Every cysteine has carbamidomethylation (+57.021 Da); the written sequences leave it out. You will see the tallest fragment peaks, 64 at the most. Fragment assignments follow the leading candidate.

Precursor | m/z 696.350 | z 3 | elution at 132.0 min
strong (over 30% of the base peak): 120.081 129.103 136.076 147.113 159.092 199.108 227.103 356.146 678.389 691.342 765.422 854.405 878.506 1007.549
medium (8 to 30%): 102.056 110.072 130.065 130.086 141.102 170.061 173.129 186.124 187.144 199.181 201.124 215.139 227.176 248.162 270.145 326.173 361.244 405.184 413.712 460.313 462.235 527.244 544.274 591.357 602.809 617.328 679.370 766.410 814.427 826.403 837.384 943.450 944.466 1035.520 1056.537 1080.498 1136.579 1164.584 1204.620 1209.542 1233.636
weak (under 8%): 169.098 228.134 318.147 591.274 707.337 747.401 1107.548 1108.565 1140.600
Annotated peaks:
y1	147.113
y2	248.162
y3	361.244
y4	460.313
y5	591.357
y6	678.389
y7	765.422
y8	878.506
y9	1007.549
y10	1136.579
y11	1233.636
y11²⁺	617.328
b6	707.337
b7	854.405
b9	1080.498
b10	1209.542
y1-H2O	129.103
y1-NH3	130.086
y7-H2O	747.401
b7-NH3	837.384
IS-CO internal	173.129
LT-CO internal	187.144
PE-CO internal	199.108
IS internal	201.124
LT internal	215.139
PE internal	227.103
SMV internal	318.147
PEE internal	356.146
SSMV internal	405.184
imm E	102.056
imm F	120.081
Sequence: [+43.0058]-GETKTFFPEEISSMVLTK
Certainty: confident, 99%
Mods: carbamylation on the N-terminus
Molecular formula: C93H147N21O31S
Theoretical neutral mass: 2086.0293 Da
Backbone bonds with an ion: 12 of 17
Protein: Heat shock-related 70 kDa protein 2 (HSPA2, P54652)
Protein's organism: Homo sapiens
Precursor neutral mass: 2086.028 Da
Order not fixed by the main ion series: G1-F6

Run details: The specimen is from Homo sapiens. Recorded for this sample: strain: MCF7; material: cell line. Protein cleavage by trypsin. Fragmentation: HCD.